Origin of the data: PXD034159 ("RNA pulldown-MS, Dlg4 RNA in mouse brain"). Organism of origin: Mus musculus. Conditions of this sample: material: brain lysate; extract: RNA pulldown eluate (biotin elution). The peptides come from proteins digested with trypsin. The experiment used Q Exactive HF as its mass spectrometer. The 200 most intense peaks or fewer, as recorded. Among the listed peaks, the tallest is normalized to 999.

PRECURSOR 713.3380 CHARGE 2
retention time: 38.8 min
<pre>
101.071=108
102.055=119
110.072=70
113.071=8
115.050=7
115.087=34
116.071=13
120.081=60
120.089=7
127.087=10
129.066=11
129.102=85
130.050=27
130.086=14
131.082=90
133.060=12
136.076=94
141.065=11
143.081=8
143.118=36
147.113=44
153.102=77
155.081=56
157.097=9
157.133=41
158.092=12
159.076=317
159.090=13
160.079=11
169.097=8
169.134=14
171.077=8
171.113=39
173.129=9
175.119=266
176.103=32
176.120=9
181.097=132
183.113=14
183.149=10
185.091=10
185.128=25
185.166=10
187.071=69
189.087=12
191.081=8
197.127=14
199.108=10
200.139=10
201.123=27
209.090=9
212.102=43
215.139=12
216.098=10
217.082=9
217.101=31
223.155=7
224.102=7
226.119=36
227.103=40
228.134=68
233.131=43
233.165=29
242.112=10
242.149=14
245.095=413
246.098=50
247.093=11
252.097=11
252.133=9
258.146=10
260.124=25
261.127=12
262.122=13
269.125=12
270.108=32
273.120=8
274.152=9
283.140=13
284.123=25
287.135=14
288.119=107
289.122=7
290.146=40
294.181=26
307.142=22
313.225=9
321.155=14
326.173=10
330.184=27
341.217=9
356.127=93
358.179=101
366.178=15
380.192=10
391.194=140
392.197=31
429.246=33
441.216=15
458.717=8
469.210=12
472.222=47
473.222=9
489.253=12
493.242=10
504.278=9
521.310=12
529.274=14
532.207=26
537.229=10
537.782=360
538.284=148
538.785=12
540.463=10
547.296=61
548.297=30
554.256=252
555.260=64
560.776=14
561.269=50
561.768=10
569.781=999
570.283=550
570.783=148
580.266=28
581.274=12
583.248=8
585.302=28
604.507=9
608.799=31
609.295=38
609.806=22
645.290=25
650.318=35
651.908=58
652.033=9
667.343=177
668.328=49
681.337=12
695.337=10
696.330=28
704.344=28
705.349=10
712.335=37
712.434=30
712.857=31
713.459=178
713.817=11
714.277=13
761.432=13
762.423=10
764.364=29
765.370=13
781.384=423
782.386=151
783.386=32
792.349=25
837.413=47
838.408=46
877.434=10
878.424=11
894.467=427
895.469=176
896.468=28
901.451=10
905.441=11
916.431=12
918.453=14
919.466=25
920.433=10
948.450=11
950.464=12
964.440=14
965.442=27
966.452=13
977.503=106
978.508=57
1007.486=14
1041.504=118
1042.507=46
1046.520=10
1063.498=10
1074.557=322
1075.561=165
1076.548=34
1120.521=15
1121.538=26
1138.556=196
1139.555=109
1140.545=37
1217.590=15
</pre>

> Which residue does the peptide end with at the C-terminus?
Arginine, written R.

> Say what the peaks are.
131.082: a2, 136.076: Imm-Y, 141.065: b2-18, 158.092: y1-17, 159.076: b2, 160.079: b2 M+1, 175.119: y1, 176.120: y1 M+1, 187.071: GQ[+0.9840] internal, 189.087: TD-28 internal, 199.108: Q[+0.9840]P-28 internal, 200.139: IN-28 internal, 217.082: TD internal, 217.101: PM[+15.9949]-28 internal, 227.103: Q[+0.9840]P internal, 228.134: IN internal, 233.131: M[+15.9949]I-28 internal, 245.095: PM[+15.9949] internal, 246.098: PM[+15.9949] internal M+1, 260.124: a3, 261.127: M[+15.9949]I internal, 270.108: b3-18, 273.120: y2-17, 284.123: GQ[+0.9840]P internal, 288.119: b3, 289.122: b3 M+1, 290.146: y2, 341.217: INL internal, 358.179: PM[+15.9949]I internal, 391.194: y3, 392.197: y3 M+1, 472.222: PM[+15.9949]IN internal, 473.222: PM[+15.9949]IN internal M+1, 504.278: INLY internal, 532.207: b5, 537.229: y4-17, 537.782: y9-64(2+), 538.284: y9-64(2+) M+1, 538.785: y9-64(2+) M+2, 554.256: y4, 555.260: y4 M+1, 560.776: y9-18(2+), 561.269: y9-17(2+), 561.768: y9-17(2+) M+1, 569.781: y9(2+), 570.283: y9(2+) M+1, 570.783: y9(2+) M+2, 645.290: b6, 650.318: y5-17, 667.343: y5, 681.337: parent-64(2+), 695.337: b7-64, 764.364: y6-17, 765.370: y6-17 M+1, 781.384: y6, 782.386: y6 M+1, 783.386: y6 M+2, 877.434: y7-17, 894.467: y7, 895.469: y7 M+1, 896.468: y7 M+2, 977.503: y8-64, 978.508: y8-64 M+1, 1041.504: y8, 1042.507: y8 M+1, 1074.557: y9-64, 1075.561: y9-64 M+1, 1121.538: y9-17, 1138.556: y9, 1139.555: y9 M+1

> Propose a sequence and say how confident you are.
1. TGQ[+0.9840]PM[+15.9949]INLYTDR (0.98)

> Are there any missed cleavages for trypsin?
No missed sites.

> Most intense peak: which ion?
The m/z 569.781 peak is y9(2+), meaning the last 9 residues (PMINLYTDR), charge 2+.